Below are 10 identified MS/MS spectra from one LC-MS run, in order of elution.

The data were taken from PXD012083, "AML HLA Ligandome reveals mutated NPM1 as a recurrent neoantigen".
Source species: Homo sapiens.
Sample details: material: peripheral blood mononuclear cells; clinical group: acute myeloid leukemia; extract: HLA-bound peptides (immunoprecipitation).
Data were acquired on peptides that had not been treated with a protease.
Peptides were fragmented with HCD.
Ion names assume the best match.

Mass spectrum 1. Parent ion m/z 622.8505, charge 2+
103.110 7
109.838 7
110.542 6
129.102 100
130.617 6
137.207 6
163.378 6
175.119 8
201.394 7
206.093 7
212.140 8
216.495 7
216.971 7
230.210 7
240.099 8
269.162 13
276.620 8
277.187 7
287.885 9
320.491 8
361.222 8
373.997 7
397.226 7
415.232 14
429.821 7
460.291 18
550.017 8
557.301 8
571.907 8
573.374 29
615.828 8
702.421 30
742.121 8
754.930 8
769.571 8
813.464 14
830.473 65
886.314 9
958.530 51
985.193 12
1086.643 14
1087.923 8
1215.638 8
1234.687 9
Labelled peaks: 175.119 y1 +R, 361.222 y3 +VS, 460.291 y4 +V, 573.374 y5 +I, 702.421 y6 +E, 830.473 y7 +Q, 958.530 y8 +Q, 1086.643 y9 +K, 415.232 b4, 269.162 b3-H2O, 397.226 b4-H2O
Possible sequences:
- GTKQQEIVVSR [0.99]
Chemical formula: C52H93N17O18
From protein: Splicing factor 3B subunit 3 (SF3B3, Q15393)

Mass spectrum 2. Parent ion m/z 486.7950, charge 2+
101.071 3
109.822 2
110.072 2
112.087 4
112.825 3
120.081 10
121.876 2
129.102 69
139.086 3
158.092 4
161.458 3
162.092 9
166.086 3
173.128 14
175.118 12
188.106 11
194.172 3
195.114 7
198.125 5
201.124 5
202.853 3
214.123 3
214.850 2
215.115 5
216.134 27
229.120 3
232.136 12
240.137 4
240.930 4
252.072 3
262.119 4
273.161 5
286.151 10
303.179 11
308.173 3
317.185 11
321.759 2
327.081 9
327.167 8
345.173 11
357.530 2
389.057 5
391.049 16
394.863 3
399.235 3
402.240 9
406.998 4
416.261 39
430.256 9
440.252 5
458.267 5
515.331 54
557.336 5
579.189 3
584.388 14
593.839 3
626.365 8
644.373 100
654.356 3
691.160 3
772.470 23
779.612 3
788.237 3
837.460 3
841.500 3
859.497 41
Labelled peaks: 175.118 y1 +R, 232.136 y2 +G, 303.179 y3 +A, 416.261 y4 +L, 515.331 y5 +V, 644.373 y6 +E, 772.470 y7 +K, 859.497 y8 +S, 430.256 y8++, 201.124 b2 +IS, 458.267 b4 +KE, 557.336 b5 +V, 158.092 y1-NH3, 215.115 y2-NH3, 286.151 y3-NH3, 399.235 y4-NH3, 626.365 y6-H2O, 841.500 y8-H2O, 440.252 b4-H2O, 173.128 a2, 198.125 int SK-H2O, 216.134 int SK, 229.120 int EV, 112.087 R-NH3 immonium
Possible sequences:
- ISKEVLAGR [0.99]
Chemical formula: C42H77N13O13
From protein: Heterogeneous nuclear ribonucleoprotein U (HNRNPU, Q00839)

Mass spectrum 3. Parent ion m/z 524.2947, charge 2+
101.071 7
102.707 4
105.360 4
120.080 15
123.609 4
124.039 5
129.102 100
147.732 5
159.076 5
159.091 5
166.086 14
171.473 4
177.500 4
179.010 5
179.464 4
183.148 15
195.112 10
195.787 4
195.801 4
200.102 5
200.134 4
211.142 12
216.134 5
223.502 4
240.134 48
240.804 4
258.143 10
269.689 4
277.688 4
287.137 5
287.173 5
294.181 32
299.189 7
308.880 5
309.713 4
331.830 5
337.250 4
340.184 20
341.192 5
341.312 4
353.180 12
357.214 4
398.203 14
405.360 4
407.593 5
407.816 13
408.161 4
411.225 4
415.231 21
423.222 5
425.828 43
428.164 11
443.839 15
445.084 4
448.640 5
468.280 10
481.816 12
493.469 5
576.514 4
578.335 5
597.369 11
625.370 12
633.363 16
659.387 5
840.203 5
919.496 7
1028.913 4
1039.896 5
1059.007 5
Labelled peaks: 166.086 y1 +F, 294.181 y2 +K, 423.222 y3 +E, 633.363 y5 +PI, 919.496 y8 +SAQ, 216.134 b2 +KS, 287.173 b3 +A, 415.231 b4 +Q, 625.370 b6 +PI, 398.203 b4-NH3, 597.369 a6, 287.137 int SAQ, 468.280 int PIEK, 101.071 Q immonium, 120.080 F immonium
Possible sequences:
- KSAQPIEKF [0.99]
Chemical formula: C48H78N12O14
From protein: Cyclin-dependent kinase 6 (CDK6, Q00534)

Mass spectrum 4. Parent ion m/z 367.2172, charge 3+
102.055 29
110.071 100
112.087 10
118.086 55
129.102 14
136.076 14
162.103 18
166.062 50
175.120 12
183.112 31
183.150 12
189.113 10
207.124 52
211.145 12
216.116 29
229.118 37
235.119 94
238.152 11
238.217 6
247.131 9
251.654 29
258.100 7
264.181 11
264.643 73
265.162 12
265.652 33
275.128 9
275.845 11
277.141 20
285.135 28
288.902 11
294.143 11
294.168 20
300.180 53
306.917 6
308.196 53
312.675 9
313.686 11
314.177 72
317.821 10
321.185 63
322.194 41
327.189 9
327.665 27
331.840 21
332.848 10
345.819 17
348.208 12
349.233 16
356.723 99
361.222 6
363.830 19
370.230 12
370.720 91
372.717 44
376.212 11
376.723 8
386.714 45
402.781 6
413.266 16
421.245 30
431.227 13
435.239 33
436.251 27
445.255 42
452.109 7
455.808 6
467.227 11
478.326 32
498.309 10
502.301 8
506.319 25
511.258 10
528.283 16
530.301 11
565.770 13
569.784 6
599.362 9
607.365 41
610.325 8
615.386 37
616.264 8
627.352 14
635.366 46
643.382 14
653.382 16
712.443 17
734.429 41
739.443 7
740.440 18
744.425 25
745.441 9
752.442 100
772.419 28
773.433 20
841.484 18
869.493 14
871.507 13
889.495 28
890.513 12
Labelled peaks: 118.086 y1 +V, 247.131 y2 +E, 615.386 y5 +RVI, 308.196 y5++, 752.442 y6 +H, 376.723 y6++, 889.495 y7 +H, 445.255 y7++, 211.145 b2 +LP, 348.208 b3 +H, 321.185 b5++ +HR, 740.440 b6 +V, 370.720 b6++, 229.118 y2-H2O, 734.429 y6-H2O, 436.251 y7-H2O++, 312.675 b5-NH3++, 183.150 a2, 712.443 a6, 431.227 int HHR, 498.309 int RVIE, 506.319 int HRVI, 528.283 int PHHR, 627.352 int PHHRV, 102.055 E immonium, 110.071 H immonium, 112.087 R-NH3 immonium
Possible sequences:
- LPHHRVIEV [0.99]
Chemical formula: C50H82N16O12

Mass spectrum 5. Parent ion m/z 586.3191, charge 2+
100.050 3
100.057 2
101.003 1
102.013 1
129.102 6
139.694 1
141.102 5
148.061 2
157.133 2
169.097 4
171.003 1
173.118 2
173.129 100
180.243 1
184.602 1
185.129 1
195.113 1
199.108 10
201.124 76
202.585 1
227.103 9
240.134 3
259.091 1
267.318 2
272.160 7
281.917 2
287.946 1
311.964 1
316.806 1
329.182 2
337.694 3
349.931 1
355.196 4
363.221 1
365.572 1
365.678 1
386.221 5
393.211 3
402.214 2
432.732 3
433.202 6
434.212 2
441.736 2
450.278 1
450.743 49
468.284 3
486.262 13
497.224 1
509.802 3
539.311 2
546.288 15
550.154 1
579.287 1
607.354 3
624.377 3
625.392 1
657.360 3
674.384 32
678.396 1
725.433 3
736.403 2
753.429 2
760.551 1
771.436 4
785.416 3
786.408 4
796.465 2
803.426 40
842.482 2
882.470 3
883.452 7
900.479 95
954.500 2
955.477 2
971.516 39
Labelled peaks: 148.061 y1 +E, 433.202 y3 +RE, 546.288 y4 +L, 674.384 y5 +K, 337.694 y5++, 803.426 y6 +E, 402.214 y6++, 900.479 y7 +P, 450.743 y7++, 971.516 y8 +A, 486.262 y8++, 201.124 b2 +SL, 272.160 b3 +A, 259.091 y2-H2O, 657.360 y5-NH3, 329.182 y5-NH3++, 785.416 y6-H2O, 393.211 y6-H2O++, 882.470 y7-H2O, 883.452 y7-NH3, 441.736 y7-H2O++, 173.129 a2, 141.102 int AP-CO, 157.133 int LA-CO, 169.097 int AP, 185.129 int LA, 199.108 int PE-CO, 227.103 int PE, 355.196 int PEK, 468.284 int PEKL, 753.429 int PEKLRE
Possible sequences:
- SLAPEKLREE [0.99]
Chemical formula: C50H86N14O18
From protein: Membrane-bound acylglycerophosphatidylinositol O-acyltransferase MBOAT7 (MBOAT7, Q96N66)

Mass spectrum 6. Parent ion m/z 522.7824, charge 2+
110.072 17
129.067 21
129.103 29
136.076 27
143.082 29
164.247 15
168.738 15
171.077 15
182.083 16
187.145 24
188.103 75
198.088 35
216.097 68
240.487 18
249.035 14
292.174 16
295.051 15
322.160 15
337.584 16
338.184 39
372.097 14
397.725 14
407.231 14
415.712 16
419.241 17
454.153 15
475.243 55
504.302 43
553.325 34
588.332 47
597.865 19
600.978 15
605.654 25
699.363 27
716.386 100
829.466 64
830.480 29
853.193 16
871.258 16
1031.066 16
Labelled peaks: 182.083 y1 +Y, 338.184 y2 +R, 475.243 y3 +H, 588.332 y4 +L, 716.386 y5 +Q, 829.466 y6 +L, 216.097 b2 +NT, 699.363 y5-NH3, 198.088 b2-H2O, 188.103 a2, 110.072 H immonium, 136.076 Y immonium
Possible sequences:
- NTLQLHRY [0.99]
Chemical formula: C46H73N15O13
From protein: Large ribosomal subunit protein eL15 (RPL15, P61313)

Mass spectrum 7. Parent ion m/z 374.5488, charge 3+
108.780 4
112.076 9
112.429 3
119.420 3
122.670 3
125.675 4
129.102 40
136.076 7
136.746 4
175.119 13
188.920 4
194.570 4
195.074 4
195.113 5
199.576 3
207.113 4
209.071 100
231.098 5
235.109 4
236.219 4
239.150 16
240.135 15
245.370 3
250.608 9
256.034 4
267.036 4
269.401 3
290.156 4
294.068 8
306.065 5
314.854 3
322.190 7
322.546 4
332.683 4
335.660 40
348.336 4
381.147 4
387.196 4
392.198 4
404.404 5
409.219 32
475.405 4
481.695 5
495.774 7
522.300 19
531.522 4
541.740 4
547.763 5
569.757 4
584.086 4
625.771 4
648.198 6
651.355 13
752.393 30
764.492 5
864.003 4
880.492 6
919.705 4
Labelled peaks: 175.119 y1 +R, 322.190 y2 +F, 409.219 y3 +S, 522.300 y4 +I, 651.355 y5 +E, 752.393 y6 +T, 880.492 y7 +K, 392.198 y3-NH3, 495.774 y8-H2O++
Possible sequences:
- IQKTEISFR [0.99]
Chemical formula: C50H84N14O15
From protein: Sodium/potassium-transporting ATPase subunit beta-1 (ATP1B1, P05026)

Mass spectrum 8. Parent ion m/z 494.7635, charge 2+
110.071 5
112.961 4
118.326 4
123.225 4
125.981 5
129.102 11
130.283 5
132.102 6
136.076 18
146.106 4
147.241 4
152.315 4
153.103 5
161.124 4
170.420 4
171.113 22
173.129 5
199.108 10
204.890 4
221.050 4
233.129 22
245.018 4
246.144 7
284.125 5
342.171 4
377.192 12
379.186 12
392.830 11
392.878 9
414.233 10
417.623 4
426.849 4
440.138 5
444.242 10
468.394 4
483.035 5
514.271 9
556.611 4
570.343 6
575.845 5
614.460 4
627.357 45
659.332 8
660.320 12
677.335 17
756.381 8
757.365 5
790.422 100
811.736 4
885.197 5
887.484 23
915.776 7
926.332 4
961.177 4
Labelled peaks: 132.102 y1 +I, 246.144 y2 +N, 414.233 y4 +PA, 570.343 y5 +R, 627.357 y6 +G, 790.422 y7 +Y, 887.484 y8 +P, 444.242 y8++, 199.108 b2 +TP, 171.113 a2, 377.192 int YGR, 136.076 Y immonium
Possible sequences:
- TPYGRPANI [0.99]
Chemical formula: C44H69N13O13
From protein: C-myc promoter-binding protein (DENND4A, Q7Z401)

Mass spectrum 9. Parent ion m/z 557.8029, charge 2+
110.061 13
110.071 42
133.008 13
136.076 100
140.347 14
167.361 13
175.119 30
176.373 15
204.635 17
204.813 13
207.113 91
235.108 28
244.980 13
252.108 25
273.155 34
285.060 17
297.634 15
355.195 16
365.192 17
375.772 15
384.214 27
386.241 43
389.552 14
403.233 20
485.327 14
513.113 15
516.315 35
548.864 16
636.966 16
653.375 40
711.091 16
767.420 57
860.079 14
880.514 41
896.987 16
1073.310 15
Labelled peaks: 175.119 y1 +R, 403.233 y3 +VE, 516.315 y4 +L, 653.375 y5 +H, 767.420 y6 +N, 384.214 y6++, 880.514 y7 +I, 235.108 b2 +AY, 207.113 a2, 252.108 int NH, 365.192 int INH, 110.071 H immonium, 136.076 Y immonium
Possible sequences:
- AYINHLVER [0.99]
Chemical formula: C50H79N15O14
From protein: Vacuolar protein sorting-associated protein 41 homolog (VPS41, P49754)

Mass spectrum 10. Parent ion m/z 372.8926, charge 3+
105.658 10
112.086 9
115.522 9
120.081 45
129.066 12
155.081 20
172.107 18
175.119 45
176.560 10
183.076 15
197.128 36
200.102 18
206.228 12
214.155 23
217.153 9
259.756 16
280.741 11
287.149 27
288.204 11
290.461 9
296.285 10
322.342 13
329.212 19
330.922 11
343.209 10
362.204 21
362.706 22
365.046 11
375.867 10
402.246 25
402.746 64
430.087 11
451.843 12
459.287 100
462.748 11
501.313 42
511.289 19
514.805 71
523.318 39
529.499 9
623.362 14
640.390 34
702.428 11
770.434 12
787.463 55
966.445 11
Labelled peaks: 175.119 y1 +R, 288.204 y2 +L, 402.246 y3 +N, 501.313 y4 +V, 329.212 y5++ +R, 402.746 y6++ +F, 459.287 y7++ +I, 523.318 y8++ +Q, 200.102 b2 +AQ, 640.390 y5-NH3, 787.463 y6-NH3, 514.805 y8-NH3++, 183.076 b2-NH3, 172.107 a2, 112.086 R-NH3 immonium, 120.081 F immonium
Possible sequences:
- AQIFRVNLR [0.99]
Chemical formula: C50H85N17O12
From protein: HLA class I histocompatibility antigen, alpha chain E (HLA-E, P13747)